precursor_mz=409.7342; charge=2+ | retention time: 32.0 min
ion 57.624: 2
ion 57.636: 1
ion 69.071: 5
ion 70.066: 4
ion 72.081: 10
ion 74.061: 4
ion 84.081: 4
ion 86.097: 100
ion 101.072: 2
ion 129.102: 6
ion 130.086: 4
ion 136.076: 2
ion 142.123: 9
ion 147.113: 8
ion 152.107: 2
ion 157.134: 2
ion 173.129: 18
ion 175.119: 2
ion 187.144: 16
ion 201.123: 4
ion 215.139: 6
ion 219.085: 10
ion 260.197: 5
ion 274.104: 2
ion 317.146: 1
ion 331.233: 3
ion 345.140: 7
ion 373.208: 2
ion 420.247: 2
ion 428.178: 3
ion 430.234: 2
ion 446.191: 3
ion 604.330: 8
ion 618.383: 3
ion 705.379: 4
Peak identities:
147.11 y1
260.20 y2
331.23 y3
604.33 y6
705.38 y7
215.14 b2
373.21 b4
129.10 y1-18
130.09 y1-17
187.14 a2
274.10 int GTD
345.14 int GTDA
74.06 imm(T)
84.08 imm(K-17)
86.10 imm(L/I)
Sequence: ITGTDAIK, probability 99%
PTMs: none | Molecular formula: C35H63N9O13 | Precursor error: -0.8 ppm | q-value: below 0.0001 | Protein match: T-complex protein 1 subunit epsilon (CCT5, Q7KKI0) | Location: 29-36 | Protein's organism: Drosophila melanogaster | Precursor neutral mass: 817.454 Da | Order not shown by the fragments: G3-T4

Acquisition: Species sampled: Drosophila melanogaster. The sample: material: flight muscle. Proteolysis: trypsin. Data were collected with HCD fragmentation on Q Exactive HF.